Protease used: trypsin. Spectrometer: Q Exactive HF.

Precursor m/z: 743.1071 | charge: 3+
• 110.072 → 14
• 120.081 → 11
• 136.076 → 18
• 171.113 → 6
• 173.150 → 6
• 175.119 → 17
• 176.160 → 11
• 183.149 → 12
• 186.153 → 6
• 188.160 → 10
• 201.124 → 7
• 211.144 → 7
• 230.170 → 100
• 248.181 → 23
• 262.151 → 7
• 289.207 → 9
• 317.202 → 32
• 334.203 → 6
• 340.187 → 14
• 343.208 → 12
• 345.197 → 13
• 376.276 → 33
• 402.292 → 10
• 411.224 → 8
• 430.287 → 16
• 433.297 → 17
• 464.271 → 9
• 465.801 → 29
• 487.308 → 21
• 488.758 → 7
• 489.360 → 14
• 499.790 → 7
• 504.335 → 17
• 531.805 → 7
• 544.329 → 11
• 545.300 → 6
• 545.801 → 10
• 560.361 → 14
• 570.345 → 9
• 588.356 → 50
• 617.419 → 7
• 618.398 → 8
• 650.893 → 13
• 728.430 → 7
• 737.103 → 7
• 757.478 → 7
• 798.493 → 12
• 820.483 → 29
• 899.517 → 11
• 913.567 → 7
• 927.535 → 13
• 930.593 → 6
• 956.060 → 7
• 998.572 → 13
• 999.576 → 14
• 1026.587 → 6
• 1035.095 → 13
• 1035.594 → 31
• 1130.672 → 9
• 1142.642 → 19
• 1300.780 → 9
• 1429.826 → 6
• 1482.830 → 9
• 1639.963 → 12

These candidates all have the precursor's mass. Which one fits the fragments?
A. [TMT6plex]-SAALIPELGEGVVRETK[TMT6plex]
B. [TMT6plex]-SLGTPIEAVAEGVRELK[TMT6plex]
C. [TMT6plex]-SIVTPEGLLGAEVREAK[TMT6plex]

Option B, [TMT6plex]-SLGTPIEAVAEGVRELK[TMT6plex].

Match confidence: very high, 99%
Marked peaks:
int(LG): 171.113
int(PI-CO): 183.149
int(PI): 211.144
tag ion: 230.170
a1: 289.207
b1: 317.202
int(PIE): 340.187
y1: 376.276
a2: 402.292
int(PIEA): 411.224
b2: 430.287
y6^2: 465.801
b3: 487.308
y2: 489.360
a4: 560.361
b4-H2O: 570.345
b4: 588.356
y3: 618.398
y10^2: 650.893
parent-H2O^3: 737.103
y4-NH3: 757.478
b6: 798.493
y13^2: 820.483
y15^2: 899.517
y6-NH3: 913.567
b7: 927.535
y6: 930.593
y16^2: 956.060
b8: 998.572
b8 iso1: 999.576
y8: 1130.672
y10: 1300.780
y11: 1429.826
y13: 1639.963